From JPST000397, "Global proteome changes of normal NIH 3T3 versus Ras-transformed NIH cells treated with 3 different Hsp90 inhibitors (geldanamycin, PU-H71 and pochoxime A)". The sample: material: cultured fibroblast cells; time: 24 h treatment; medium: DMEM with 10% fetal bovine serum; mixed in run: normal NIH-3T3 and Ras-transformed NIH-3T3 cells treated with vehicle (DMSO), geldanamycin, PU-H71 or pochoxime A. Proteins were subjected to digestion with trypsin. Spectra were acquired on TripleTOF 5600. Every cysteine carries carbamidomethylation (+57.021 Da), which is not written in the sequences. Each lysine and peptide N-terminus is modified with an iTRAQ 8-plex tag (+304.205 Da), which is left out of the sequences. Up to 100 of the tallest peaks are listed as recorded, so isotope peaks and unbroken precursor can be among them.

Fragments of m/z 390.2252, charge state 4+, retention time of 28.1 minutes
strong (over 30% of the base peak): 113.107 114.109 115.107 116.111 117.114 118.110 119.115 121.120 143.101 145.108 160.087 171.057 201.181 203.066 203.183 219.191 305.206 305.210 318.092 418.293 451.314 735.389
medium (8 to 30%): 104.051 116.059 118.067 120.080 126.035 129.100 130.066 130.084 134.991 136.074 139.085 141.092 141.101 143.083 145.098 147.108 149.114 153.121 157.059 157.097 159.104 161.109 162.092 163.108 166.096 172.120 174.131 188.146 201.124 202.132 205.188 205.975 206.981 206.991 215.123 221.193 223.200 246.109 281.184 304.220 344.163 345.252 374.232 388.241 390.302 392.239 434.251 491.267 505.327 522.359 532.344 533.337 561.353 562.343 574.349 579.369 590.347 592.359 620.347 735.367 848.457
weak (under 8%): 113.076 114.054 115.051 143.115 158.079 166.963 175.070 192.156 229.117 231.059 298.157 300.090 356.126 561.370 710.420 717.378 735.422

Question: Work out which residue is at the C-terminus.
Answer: Lysine, symbol K.

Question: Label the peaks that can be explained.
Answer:
451.314 → y1
114.109 → reporter ion
119.115 → reporter ion
117.114 → reporter ion
116.111 → reporter ion
121.120 → reporter ion
115.107 → reporter ion
113.107 → reporter ion
118.110 → reporter ion
735.389 → b4
418.293 → b1
305.210 → whole tag
562.343 → y2-NH3
104.051 → immonium M
579.369 → y2
620.347 → b3
592.359 → a3
848.457 → b5
505.327 → b2
710.420 → y3
717.378 → b4-H2O

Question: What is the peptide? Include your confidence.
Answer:
1) ISDDLMQK [90%]

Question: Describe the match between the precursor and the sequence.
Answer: Referenced to the computed m/z of 390.2246, the error is +1.5 ppm.

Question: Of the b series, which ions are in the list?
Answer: b1, b2, b3, b4 and b5.